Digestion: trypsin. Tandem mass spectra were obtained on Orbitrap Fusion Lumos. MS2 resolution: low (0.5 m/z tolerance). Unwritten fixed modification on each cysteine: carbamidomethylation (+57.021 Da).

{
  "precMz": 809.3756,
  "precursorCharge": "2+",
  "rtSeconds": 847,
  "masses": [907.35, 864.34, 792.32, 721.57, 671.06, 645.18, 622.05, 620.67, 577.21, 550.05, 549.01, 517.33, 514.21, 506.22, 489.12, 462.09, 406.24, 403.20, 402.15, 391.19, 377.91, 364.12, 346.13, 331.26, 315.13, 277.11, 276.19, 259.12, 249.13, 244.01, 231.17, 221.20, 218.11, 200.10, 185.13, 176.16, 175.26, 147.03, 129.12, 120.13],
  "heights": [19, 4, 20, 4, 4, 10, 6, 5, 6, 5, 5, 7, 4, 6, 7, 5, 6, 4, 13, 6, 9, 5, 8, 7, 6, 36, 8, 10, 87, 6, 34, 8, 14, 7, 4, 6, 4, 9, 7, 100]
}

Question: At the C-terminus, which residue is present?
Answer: The residue is lysine (K).

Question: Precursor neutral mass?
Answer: It is 1616.737 Da, since (m/z − 1.00728) × 2 gives that value.

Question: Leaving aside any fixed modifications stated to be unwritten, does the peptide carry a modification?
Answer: No modification to report.

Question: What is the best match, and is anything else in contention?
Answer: EFFTDADFQDALAK (0.99)

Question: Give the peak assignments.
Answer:
immonium F	120.13
a2	249.13
b2	277.11
y7	792.32
y8	907.35
y2	218.11
y4	402.15
y6	645.18
b2-18	259.12
y1	147.03
y1-18	129.12
y5	517.33
y2-18	200.10
y3	331.26
b3-18	406.24
y4 isotope	403.20

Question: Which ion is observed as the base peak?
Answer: m/z 120.13 is immonium F: the immonium ion of phenylalanine.

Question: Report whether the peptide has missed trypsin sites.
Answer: Missed sites: 0.